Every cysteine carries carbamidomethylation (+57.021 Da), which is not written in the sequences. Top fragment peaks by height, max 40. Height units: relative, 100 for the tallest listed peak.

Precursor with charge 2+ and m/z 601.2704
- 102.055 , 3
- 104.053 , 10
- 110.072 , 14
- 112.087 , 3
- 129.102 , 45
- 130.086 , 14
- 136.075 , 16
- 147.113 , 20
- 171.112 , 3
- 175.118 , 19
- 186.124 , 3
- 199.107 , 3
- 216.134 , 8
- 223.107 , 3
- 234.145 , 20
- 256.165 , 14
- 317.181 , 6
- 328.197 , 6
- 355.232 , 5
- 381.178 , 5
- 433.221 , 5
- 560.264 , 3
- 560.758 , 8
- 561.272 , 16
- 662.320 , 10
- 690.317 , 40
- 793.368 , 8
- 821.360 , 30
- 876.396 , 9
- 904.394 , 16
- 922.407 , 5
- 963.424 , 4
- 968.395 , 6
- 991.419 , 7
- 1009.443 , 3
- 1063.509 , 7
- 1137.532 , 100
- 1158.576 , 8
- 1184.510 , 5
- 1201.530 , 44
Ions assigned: 102.055 -> Imm-E, 104.053 -> Imm-M, 112.087 -> Imm-R-NH3, 129.102 -> y(1)-H2O, 130.086 -> y(1)-NH3, 147.113 -> y(1), 216.134 -> y(2)-H2O, 234.145 -> y(2), 317.181 -> y(3)-CH4SO, 381.178 -> y(3), 433.221 -> b(3), 561.272 -> b(4), 662.320 -> a(5), 690.317 -> b(5), 793.368 -> a(6), 821.360 -> b(6), 904.394 -> b(7)-CH4SO, 968.395 -> b(7), 1201.530 -> prec
Possible sequences:
#1 RFEQEMM(+15.99)SK (confident, 99%)
Modifications: oxidation on M7; Monoisotopic mass: 1200.5267 Da; Error: -0.4 ppm; Bond coverage: 6 of 8; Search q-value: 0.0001; Source protein: STE20-like serine/threonine-protein kinase (SLK, Q9H2G2); Residues: 862-870; Protein's organism: Homo sapiens; Precursor neutral mass: 1200.526 Da

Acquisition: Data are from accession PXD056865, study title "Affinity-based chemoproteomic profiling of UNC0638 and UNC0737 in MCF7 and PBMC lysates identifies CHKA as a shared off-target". Material from Homo sapiens was analysed. Affinity-based chemoproteomics was used to find protein targets of the G9a/GLP inhibitor UNC0638 and its inactive control UNC0737. A biotinylated UNC0638 analogue on streptavidin beads enriched binders from MCF7 or PBMC lysates pre-incubated with DMSO, UNC0638 or UNC0737 as competitors. The sample: strain: peripheral blood mononuclear cells; material: whole cell lysate; extract: affinity pull-down on immobilised UNC0965 (biotinylated UNC0638). Enzymatic digestion was performed using trypsin. Instrument for these spectra: Q Exactive. Multiply charged fragments may be listed at their singly charged m/z, since the data were charge-deconvoluted.